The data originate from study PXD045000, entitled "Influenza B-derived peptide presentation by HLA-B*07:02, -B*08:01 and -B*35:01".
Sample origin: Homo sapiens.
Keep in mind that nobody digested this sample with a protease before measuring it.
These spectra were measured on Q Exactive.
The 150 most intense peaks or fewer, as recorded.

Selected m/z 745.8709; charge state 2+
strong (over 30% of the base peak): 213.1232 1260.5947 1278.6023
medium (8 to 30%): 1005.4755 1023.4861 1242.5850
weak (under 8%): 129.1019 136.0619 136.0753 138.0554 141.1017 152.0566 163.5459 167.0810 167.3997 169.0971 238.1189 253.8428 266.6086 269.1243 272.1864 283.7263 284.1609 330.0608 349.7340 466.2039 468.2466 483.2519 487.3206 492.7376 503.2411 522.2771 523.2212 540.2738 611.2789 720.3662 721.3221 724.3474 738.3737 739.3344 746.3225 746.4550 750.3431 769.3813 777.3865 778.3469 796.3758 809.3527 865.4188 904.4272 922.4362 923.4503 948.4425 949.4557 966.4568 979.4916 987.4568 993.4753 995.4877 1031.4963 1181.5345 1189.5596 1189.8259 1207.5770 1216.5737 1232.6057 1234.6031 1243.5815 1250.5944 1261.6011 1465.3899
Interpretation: GPGGSGAGPGGGLTPSAPP (high, 90%)
Molecular formula: C63H99N19O23; Precursor error: +7.5 ppm; Matched intensity: 72%; Bonds covered: 6 of 18; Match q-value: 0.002; Protein: Type 1 phosphatidylinositol 4,5-bisphosphate 4-phosphatase (PIP4P1, Q86T03); Residues: 26-44; Species: Homo sapiens
Assignments: {"213.1232": "y(2)", "284.1609": "y(3)", "468.2466": "y(5)", "269.1243": "b(4)", "809.3527": "b(12)", "922.4362": "b(13)", "1023.4861": "b(14)", "1207.5770": "b(16)", "1278.6023": "b(17)", "466.2039": "b(7)-H2O", "523.2212": "b(8)-H2O", "904.4272": "b(13)-H2O", "1005.4755": "b(14)-H2O", "1189.5596": "b(16)-H2O", "1260.5947": "b(17)-H2O", "995.4877": "a(14)", "141.1017": "internal-AP-CO", "169.0971": "internal-AP", "1261.6011": "b(17)-H2O iso1"}